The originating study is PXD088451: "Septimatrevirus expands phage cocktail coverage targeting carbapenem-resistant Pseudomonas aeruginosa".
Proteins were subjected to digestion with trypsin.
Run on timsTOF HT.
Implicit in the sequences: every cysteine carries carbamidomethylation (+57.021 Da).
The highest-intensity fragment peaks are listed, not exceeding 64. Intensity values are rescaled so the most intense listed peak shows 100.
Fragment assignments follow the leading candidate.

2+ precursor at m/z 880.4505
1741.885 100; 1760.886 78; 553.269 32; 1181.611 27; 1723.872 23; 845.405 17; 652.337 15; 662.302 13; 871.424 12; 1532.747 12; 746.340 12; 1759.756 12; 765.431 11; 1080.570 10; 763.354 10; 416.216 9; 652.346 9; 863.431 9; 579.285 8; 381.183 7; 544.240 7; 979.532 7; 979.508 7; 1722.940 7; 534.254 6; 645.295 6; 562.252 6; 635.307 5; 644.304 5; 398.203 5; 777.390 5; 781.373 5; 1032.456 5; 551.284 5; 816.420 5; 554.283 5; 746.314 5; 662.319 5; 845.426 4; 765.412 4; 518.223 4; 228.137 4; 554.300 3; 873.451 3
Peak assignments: 553.269 (y4); 652.337 (y5 +V); 765.431 (y6 +L); 979.532 (y8 +VD); 1080.570 (y9 +T); 1181.611 (y10 +T); 1532.747 (y13 +STY); 816.420 (y14^2+ +V); 228.137 (b2 +QV); 416.216 (b4 +ST); 579.285 (b5 +Y); 781.373 (b7 +TT); 635.307 (y5-17); 398.203 (b4-18); 562.252 (b5-17); 662.319 (b6-18); 763.354 (b7-18); 863.431 (b8-17); 551.284 (a5); 871.424 (precursor-18^2+)
Proposed peptides:
* QVSTYTTVDLVSQYR (very strong, 99%)
Monoisotopic mass: 1758.8788 Da
Precursor mass error: +4.3 ppm
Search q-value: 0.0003
Precursor neutral mass: 1758.886 Da